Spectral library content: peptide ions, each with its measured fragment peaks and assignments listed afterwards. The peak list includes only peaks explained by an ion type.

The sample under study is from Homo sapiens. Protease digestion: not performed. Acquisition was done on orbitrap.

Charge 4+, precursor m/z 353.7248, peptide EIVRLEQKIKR
84.045 27 Imm-E-H2O
84.082 11 Imm-K-NH3
86.097 100 Imm-L/I
101.071 5 Imm-Q
102.056 11 a1
112.087 9 Imm-R-NH3
175.120 64 y1
303.215 17 y2
399.235 8 int RLE
416.301 28 y3
498.304 7 b4
544.395 5 y4
655.428 12 y5-NH3
1053.659 22 y8-NH3
1070.680 76 y8
1169.746 48 y9
Match confidence: confident, 99%

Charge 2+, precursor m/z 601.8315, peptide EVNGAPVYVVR
84.046 1 Imm-E-H2O
87.056 2 Imm-N
102.056 3 a1
169.134 2 int PV-CO
172.072 5 int NG
175.120 5 y1
197.129 3 int PV
201.124 21 a2
211.108 5 b2-H2O
229.119 5 b2
243.109 4 int NGA
274.187 2 y2
325.151 11 b3-H2O
360.192 2 int PVY
373.259 2 y3
382.173 21 b4-H2O
400.184 1 b4
453.211 1 b5-H2O
459.261 2 int PVYV
536.320 7 y4
635.390 3 y5
715.423 2 y6-NH3
732.441 100 y6
803.482 4 y7
860.501 17 y8
957.512 4 y9-NH3
974.540 34 y9
Match confidence: confident, 99%